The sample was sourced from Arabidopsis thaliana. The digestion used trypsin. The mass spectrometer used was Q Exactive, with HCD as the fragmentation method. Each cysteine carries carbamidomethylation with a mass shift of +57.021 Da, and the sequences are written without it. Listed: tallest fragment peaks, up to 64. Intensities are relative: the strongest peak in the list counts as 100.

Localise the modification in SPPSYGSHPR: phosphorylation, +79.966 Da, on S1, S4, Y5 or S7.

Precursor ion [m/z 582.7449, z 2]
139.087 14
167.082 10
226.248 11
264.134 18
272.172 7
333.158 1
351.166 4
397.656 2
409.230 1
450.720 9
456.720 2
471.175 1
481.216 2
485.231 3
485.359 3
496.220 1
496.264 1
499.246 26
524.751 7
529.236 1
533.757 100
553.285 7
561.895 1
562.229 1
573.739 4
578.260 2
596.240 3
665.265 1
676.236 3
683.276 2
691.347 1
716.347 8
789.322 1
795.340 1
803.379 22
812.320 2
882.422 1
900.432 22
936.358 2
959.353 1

The position is S1, as in S(ph)PPSYGSHPR. When tested against y9^2+ at 499.246, y7 at 803.379 and y8 at 900.432, the placement at S1 holds and the placement at S4 does not. Fits S1, not Y5: y9^2+ at 499.246, y7 at 803.379 and y8 at 900.432. S1 fits y9^2+ at 499.246, y7 at 803.379 and y8 at 900.432; the alternative, S7, fails to.

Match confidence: almost certain
Peaks accounted for: 167.08 b2-H3PO4, 264.13 b3-H3PO4, 272.17 y2, 351.17 b4-H3PO4, 409.23 y3, 450.72 y8^2+, 496.26 y4, 499.25 y9^2+, 533.76 prec-H3PO4^2+, 553.29 y5, 573.74 prec-H2O^2+, 716.35 y6, 795.34 b8-H3PO4, 803.38 y7, 882.42 y8-H2O, 900.43 y8